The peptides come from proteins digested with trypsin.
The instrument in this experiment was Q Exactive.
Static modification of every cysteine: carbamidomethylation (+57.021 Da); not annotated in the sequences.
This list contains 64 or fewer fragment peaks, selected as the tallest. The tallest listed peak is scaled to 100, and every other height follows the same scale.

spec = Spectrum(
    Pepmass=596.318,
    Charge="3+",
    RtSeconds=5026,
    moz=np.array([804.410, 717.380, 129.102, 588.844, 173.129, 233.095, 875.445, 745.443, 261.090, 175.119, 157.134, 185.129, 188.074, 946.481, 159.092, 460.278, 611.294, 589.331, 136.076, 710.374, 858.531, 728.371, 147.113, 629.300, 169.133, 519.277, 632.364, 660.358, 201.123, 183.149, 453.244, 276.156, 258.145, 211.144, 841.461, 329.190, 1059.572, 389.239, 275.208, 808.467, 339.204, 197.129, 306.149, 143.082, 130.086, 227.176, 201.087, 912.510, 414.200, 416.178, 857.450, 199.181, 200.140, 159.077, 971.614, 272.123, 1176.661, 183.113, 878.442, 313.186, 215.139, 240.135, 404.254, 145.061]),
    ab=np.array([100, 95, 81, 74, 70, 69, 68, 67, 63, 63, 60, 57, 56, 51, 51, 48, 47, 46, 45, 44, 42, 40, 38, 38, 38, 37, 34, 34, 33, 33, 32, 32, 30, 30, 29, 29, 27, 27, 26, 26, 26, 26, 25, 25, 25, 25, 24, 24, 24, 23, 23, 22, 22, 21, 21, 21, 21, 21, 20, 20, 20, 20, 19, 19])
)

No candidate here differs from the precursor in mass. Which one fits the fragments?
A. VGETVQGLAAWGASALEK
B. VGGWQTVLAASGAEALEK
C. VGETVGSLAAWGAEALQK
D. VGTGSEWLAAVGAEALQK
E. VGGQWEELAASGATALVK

B
Matches (b and y ions) = 4 for A, 14 for B, 1 for C, 2 for D and 1 for E.

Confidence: almost certain
Marked peaks: 804.41 [y8], 717.38 [y7], 129.10 [a2], 875.45 [y9], 946.48 [y10], 159.09 [immonium W], 460.28 [y4], 611.29 [b6-H2O], 710.37 [b7-H2O], 728.37 [b7], 147.11 [y1], 629.30 [b6], 660.36 [y6], 276.16 [y2], 258.15 [y2-H2O], 841.46 [b8], 1059.57 [y11], 389.24 [y3], 130.09 [y1-NH3], 912.51 [b9], 857.45 [y9-H2O], 272.12 [int AEA]